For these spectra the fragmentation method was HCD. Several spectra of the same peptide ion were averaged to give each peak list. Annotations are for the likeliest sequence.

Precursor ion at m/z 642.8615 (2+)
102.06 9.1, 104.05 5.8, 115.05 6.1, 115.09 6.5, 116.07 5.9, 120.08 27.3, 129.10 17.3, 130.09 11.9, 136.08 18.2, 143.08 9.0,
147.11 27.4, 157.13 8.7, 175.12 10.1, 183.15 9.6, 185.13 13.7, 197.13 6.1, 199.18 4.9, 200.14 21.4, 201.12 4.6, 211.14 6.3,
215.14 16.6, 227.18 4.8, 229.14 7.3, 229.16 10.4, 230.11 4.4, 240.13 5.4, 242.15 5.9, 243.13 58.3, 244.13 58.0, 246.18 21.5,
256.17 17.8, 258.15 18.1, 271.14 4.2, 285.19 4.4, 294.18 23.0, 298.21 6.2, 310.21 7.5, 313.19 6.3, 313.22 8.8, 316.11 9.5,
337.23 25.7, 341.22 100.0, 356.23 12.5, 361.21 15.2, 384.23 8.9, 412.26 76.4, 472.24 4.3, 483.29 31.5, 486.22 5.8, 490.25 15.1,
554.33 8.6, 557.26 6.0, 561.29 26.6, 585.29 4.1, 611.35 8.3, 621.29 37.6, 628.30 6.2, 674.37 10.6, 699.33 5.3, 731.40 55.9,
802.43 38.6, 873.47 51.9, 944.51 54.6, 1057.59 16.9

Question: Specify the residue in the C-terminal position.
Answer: K = lysine.

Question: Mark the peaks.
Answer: 341.22 is b3, 412.26 is b4, 731.40 is y7, 944.51 is y10, 873.47 is y9, 802.43 is y8, 483.29 is b5, 147.11 is y1, 561.29 is y5, 246.18 is y2, 200.14 is a2, 256.17 is int LAA, 129.10 is y1-18, 1057.59 is y11, 361.21 is y3, 490.25 is y4, 185.13 is int LA, 130.09 is y1-17, 674.37 is y6, 229.16 is y2-17, 316.11 is int AED, 102.06 is imm. E, 143.08 is int AA, 313.22 is a3, 157.13 is int LA-28, 554.33 is b6, 611.35 is b7, 115.09 is int AA-28, 313.19 is int AAGI, 298.21 is int ILA, 115.05 is b1, 242.15 is int AGI, 199.18 is int IL-28, 227.18 is int IL, 472.24 is y4-18, 271.14 is int AAAG

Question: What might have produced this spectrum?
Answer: (+43.01)-AILAAAGIAEDVK, 99%

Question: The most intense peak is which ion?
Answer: The ion observed at m/z 341.22 is b3. It represents the first 3 residues (AIL), charge 1+.

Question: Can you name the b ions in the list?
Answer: b1, b3, b4, b5, b6 and b7.

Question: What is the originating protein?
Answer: Small ribosomal subunit protein uS13 (rpsM, P0A7S9), residues 32 to 44.

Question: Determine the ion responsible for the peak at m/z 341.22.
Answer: The signal at m/z 341.22 is annotated b3: the first 3 residues (AIL), charge 1+.